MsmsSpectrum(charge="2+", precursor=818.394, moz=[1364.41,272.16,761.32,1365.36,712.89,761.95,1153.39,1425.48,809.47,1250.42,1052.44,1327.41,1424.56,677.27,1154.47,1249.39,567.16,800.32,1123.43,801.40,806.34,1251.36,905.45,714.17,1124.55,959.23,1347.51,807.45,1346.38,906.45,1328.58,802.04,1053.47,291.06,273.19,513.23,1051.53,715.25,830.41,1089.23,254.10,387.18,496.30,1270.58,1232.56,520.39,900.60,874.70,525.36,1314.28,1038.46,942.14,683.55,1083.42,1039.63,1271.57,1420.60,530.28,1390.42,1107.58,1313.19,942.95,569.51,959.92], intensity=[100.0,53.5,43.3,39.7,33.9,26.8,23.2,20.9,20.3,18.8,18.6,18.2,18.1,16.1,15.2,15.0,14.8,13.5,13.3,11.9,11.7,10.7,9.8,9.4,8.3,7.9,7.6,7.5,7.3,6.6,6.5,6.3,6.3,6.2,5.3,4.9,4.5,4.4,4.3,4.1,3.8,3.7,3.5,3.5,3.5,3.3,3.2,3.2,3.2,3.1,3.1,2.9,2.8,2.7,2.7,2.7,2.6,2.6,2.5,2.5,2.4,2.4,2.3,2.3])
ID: NPPGFAFVEFE(me)DPR, probability 0.90
Modifications: methylation on E11; Calculated monoisotopic mass: 1634.7729 Da; Intensity explained: 71%; Bond coverage: 12 of 13; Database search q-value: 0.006; Observed mass: 1634.773 Da
Peak annotations:
| m/z | ion |
|---|---|
| 272.16 | y2+ |
| 387.18 | y3+ |
| 530.28 | y4+ |
| 677.27 | y5+ |
| 806.34 | y6+ |
| 905.45 | y7+ |
| 1052.44 | y8+ |
| 1123.43 | y9+ |
| 1270.58 | y10+ |
| 1327.41 | y11+ |
| 1424.56 | y12+ |
| 712.89 | y12++ |
| 761.32 | y13++ |
| 830.41 | b8+ |
| 959.23 | b9+ |
| 1249.39 | b11+ |
| 1364.41 | b12+ |
| 254.10 | y2-H2O+ |
| 291.06 | b3-H2O+ |
| 496.30 | b5-NH3+ |
| 567.16 | b6-NH3+ |
| 714.17 | b7-NH3+ |
| 1232.56 | b11-NH3+ |
| 1346.38 | b12-H2O+ |
| 1347.51 | b12-NH3+ |
| 809.47 | precursor-H2O++ |
| 715.25 | b7-NH3+ M+1 |
| 807.45 | y6+ M+1 |
| 906.45 | y7+ M+1 |
| 1053.47 | y8+ M+1 |
| 1124.55 | y9+ M+1 |
| 1271.57 | y10+ M+1 |
| 1328.58 | y11+ M+1 |
| 1365.36 | b12+ M+1 |

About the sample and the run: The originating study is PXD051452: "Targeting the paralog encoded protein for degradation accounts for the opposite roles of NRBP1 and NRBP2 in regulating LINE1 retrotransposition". organism=Homo sapiens. The sample: strain: MCF-7; material: cells; extract: immunoprecipitate, in-gel trypsin digest. Proteolysis was carried out with trypsin. MS2 resolution: low (0.5 m/z tolerance).